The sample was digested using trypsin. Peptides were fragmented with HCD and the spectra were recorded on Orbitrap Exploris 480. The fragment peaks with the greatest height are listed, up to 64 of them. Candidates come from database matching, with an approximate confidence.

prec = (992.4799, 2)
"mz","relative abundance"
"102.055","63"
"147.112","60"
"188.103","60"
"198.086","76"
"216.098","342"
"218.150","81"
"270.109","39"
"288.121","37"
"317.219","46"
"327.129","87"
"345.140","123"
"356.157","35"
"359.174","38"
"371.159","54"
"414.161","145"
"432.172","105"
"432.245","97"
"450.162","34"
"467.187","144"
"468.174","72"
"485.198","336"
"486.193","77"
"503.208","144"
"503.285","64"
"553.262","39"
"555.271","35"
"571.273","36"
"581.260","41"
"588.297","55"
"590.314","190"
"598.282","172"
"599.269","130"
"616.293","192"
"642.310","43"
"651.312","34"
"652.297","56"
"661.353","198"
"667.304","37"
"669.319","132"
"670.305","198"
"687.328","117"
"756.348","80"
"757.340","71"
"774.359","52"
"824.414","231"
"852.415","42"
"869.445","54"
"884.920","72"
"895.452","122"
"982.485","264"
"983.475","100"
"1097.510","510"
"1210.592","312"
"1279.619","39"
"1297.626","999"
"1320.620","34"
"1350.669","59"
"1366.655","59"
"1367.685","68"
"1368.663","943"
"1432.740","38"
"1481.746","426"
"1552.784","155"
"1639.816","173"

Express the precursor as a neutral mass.
Multiplying (m/z − 1.00728) by 2 gives a neutral mass of 1982.945 Da.

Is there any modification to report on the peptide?
No, nothing to report.

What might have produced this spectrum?
NTESALASLDSAYASADVAK
Est. probability: 99%
Alternatives: none

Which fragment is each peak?
1297.626 [y13]; 1368.663 [y14]; 1097.510 [y11]; 1481.746 [y15]; 216.098 [b2]; 485.198 [b5-H2O]; 1210.592 [y12]; 982.485 [y10]; 824.414 [y8]; 661.353 [y7]; 670.305 [b7-NH3]; 616.293 [b6]; 590.314 [y6]; 1639.816 [y17]; 598.282 [b6-H2O]; 1552.784 [y16]; 414.161 [b4-H2O]; 503.208 [b5]; 669.319 [b7-H2O]; 599.269 [b6-NH3]; 345.140 [b3]; 895.452 [y9]; 687.328 [b7]; 432.172 [b4]; 983.475 [p-H2O++]; 432.245 [y4]; 327.129 [b3-H2O]; 218.150 [y2]; 756.348 [b8-H2O]; 198.086 [b2-H2O]; 757.340 [b8-NH3]; 503.285 [y5]; 102.055 [immonium E]; 188.103 [a2]; 147.112 [y1]; 588.297 [a6]; 774.359 [b8]; 317.219 [y3]; 270.109 [ESA-H2O internal]; 1279.619 [y13-H2O]; 288.121 [ESA internal]

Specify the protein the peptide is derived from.
Exported nodulation like protein (nodT2, Q1MCG5, Rhizobium johnstonii), residues 143 to 162 (other genes whose proteins hold it: 5).

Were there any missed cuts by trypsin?
No missed cleavages.